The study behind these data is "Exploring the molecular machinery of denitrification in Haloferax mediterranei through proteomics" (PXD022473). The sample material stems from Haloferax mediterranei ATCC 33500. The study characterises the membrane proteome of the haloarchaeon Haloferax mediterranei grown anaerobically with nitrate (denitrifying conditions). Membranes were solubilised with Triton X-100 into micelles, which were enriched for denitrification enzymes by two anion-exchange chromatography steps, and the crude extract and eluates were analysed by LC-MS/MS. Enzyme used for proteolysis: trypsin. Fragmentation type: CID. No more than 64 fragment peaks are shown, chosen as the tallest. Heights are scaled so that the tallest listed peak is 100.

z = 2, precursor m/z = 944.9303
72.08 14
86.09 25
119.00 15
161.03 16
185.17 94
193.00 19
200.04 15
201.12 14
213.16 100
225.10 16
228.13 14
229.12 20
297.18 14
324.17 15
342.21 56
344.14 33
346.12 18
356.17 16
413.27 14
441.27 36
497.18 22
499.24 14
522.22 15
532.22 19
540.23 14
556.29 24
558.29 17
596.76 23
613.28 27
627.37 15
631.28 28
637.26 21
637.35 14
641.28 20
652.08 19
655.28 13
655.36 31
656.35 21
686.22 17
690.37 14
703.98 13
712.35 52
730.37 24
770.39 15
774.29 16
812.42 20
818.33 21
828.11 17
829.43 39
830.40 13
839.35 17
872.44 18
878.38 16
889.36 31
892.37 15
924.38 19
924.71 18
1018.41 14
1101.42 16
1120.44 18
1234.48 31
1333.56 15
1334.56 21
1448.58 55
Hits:
1. LVEVDVDTEAYDESHAP (0.99)
Chemical formula: C81H121N19O33 | Precursor error: +4.6 ppm | Intensity explained: 51% | Bond coverage: 11 of 16 | Neutral mass: 1887.846 Da | Cleavage: one end was not made by the enzyme
Fragment assignments: b2 213.16, a2 185.17, b3 342.21, y13 1448.58, b4 441.27, y8 889.36, b6 655.36, y11 1234.48, L/I immonium 86.09, b5 556.29, y7 818.33, y6-H2O 637.26, y12 13C 1334.56, int(VE) 229.12, int(DTE) 346.12, b16-H2O++ 878.38, int(SH) 225.10, b7 770.39, a6 627.37, y3 324.17, y12 1333.56, y5-H2O 522.22, int(VE-CO) 201.12, y9 1018.41, V immonium 72.08, b6-H2O 637.35, y6 655.28